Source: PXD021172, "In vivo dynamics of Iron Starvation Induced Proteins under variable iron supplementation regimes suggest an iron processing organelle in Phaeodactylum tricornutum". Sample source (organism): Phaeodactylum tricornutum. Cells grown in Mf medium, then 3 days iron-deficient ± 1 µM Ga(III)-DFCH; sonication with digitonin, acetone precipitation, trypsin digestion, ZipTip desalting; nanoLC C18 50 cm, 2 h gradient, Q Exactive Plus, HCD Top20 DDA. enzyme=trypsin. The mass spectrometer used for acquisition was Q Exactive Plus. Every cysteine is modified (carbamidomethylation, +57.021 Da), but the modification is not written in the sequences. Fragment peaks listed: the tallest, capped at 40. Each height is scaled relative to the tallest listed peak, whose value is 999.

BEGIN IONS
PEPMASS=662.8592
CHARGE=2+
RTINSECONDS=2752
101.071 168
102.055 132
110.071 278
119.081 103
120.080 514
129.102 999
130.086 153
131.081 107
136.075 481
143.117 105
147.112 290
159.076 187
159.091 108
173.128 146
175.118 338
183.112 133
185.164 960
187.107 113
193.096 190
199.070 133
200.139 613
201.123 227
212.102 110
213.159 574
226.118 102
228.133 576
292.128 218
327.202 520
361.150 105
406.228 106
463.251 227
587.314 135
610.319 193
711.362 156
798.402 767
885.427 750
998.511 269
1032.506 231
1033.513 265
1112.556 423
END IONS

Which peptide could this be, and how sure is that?
#1 VLNLSSTFGSATK (99%)

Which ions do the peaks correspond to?
m/z 120.080: F immonium
m/z 129.102: y1-H2O
m/z 130.086: y1-NH3
m/z 131.081: int(SA-CO)
m/z 147.112: y1
m/z 159.076: int(SA)
m/z 173.128: int(LS-CO)
m/z 183.112: int(LS-H2O)
m/z 185.164: a2
m/z 200.139: int(LN-CO)
m/z 201.123: int(LS)
m/z 213.159: b2
m/z 228.133: int(LN)
m/z 292.128: int(FGS)
m/z 327.202: b3
m/z 406.228: y4
m/z 463.251: y5
m/z 610.319: y6
m/z 711.362: y7
m/z 798.402: y8
m/z 885.427: y9
m/z 998.511: y10
m/z 1112.556: y11

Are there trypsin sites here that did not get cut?
The peptide contains none.

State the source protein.
Tic22-like protein (PTTT1_LOCUS9212, A0A8J9T7E1), residues 49 to 61.

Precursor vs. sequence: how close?
Compared with the calculated m/z (662.8590), the error amounts to +0.3 ppm.